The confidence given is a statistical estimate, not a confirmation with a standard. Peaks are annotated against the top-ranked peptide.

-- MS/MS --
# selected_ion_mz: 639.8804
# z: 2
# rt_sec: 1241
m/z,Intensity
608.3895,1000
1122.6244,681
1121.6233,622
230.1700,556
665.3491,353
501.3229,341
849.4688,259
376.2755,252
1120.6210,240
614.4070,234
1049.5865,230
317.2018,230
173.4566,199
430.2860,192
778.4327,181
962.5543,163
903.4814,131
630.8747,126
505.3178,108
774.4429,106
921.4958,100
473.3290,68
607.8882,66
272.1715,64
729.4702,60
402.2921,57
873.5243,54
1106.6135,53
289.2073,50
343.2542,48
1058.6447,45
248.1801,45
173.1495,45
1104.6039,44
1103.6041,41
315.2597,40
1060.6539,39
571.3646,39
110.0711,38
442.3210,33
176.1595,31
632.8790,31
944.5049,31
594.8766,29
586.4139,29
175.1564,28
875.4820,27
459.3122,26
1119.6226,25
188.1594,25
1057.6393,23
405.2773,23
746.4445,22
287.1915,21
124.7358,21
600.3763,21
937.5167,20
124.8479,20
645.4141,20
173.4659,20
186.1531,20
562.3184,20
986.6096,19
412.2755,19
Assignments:
230.1700 → intact tag
665.3491 → y3+
501.3229 → b3+
849.4688 → y5+
376.2755 → y1+
614.4070 → b4+
317.2018 → b1+
430.2860 → b2+
778.4327 → y4+
962.5543 → y6+
903.4814 → b6+
630.8747 → precursor-H2O++
505.3178 → y2+
774.4429 → b5+
473.3290 → a3+
402.2921 → a2+
289.2073 → a1+
586.4139 → a4+
875.4820 → a6+
746.4445 → a5+
412.2755 → b2-H2O+
Leading candidate: [TMT6plex]-SLAIC[Carbamidomethyl]EK[TMT6plex], 99%
Elemental formula: C50[13C]8H101N11[15N]2O16S
Mass error: +3.4 ppm
Backbone bonds with an ion: 6 of 6
Protein match: Dynein axonemal heavy chain 17 (DNAH17, Q9UFH2)
Location: 1559-1565
Species: Homo sapiens
Order not shown by the fragments: none

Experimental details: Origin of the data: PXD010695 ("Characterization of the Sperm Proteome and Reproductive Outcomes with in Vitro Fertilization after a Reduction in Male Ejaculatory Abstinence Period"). Species of origin: Homo sapiens. Peptides were generated by digestion with trypsin. Instrument used: Orbitrap Fusion. Fragmentation used: HCD.